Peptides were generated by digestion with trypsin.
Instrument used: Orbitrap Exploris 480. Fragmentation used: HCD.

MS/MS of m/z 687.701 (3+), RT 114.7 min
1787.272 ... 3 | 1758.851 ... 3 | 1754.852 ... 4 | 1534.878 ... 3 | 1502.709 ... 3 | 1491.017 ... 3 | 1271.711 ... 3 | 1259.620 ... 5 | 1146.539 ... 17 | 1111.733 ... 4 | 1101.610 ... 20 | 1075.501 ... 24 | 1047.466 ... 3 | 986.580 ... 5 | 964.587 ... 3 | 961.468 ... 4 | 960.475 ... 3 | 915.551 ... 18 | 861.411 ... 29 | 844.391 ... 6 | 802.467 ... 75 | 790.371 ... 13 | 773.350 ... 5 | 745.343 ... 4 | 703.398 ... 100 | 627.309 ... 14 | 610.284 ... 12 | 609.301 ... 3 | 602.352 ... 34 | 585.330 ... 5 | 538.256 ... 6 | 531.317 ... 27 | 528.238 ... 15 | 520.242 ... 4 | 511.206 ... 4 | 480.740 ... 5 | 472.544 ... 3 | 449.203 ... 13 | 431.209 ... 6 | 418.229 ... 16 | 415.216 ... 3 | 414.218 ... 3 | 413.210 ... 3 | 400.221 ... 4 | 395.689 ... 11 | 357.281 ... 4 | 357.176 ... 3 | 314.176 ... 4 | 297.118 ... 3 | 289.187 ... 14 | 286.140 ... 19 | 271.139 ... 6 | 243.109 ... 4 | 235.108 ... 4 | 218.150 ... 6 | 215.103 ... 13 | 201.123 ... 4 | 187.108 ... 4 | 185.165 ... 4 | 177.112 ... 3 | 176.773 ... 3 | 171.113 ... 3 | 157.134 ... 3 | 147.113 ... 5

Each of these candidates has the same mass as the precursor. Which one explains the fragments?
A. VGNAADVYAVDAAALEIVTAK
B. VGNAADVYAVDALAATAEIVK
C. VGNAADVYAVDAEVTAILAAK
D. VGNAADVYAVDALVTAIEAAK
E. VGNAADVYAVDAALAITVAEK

Answer: D, VGNAADVYAVDALVTAIEAAK.

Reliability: 0.99
Assignments:
mz,ion
703.398,y7
802.467,y8
602.352,y6
861.411,b9
531.317,y5
1075.501,b11
1101.610,y11
286.140,int(ADV)
915.551,y9
1146.539,b12
418.229,y4
528.238,b6
289.187,y3
627.309,b7
215.103,int(DV)
790.371,b8
449.203,int(ADVY)
610.284,b7-NH3
271.139,b3
844.391,b9-NH3
218.150,y2
147.113,y1
585.330,y6-NH3
986.580,y10
1259.620,b13
773.350,b8-NH3
243.109,int(GNA)
201.123,y2-NH3
187.108,int(DV-CO)
511.206,b6-NH3
235.108,int(YA)
400.221,y4-H2O
960.475,b10
413.210,b5
609.301,b7-H2O
171.113,int(AV)
415.216,int(TAIE)
357.176,int(AADV)
1271.711,y13